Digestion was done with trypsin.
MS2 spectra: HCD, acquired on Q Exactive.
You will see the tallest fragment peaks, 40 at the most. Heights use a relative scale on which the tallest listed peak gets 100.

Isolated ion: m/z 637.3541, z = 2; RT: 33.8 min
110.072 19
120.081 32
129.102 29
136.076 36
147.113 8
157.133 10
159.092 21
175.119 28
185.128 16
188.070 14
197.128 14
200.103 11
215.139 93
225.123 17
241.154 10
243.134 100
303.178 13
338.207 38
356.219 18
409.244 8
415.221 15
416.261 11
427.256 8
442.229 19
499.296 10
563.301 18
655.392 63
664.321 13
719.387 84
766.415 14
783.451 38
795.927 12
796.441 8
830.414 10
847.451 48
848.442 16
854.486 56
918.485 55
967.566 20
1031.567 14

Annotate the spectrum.
y(1) +R = 175.119; y(2) +Q = 303.178; y(3) +I = 416.261; y(4) +M[+15.9949] = 563.301; y(6) +GV = 719.387; y(7) +Q = 847.451; y(8) +A = 918.485; y(9) +L = 1031.567; b(2) +EL = 243.134; b(3) +L = 356.219; b(4) +A = 427.256; y(4)-CH4SO = 499.296; y(6)-CH4SO = 655.392; y(7)-CH4SO = 783.451; y(7)-NH3 = 830.414; y(8)-CH4SO = 854.486; y(9)-CH4SO = 967.566; b(2)-H2O = 225.123; b(3)-H2O = 338.207; b(4)-H2O = 409.244; a(2) = 215.139; internal LA-CO = 157.133; internal LA = 185.128; internal AQ = 200.103

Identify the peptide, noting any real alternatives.
- ELLAQGVM[+15.9949]IQR (0.99)

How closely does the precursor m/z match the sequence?
The computed m/z is 637.3503; the error is therefore +6.0 ppm.

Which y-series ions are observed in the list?
y1, y2, y3, y4, y6, y7, y8 and y9.

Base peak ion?
The peak at m/z 243.134 belongs to b(2), i.e. the first 2 residues (EL), charge 1+.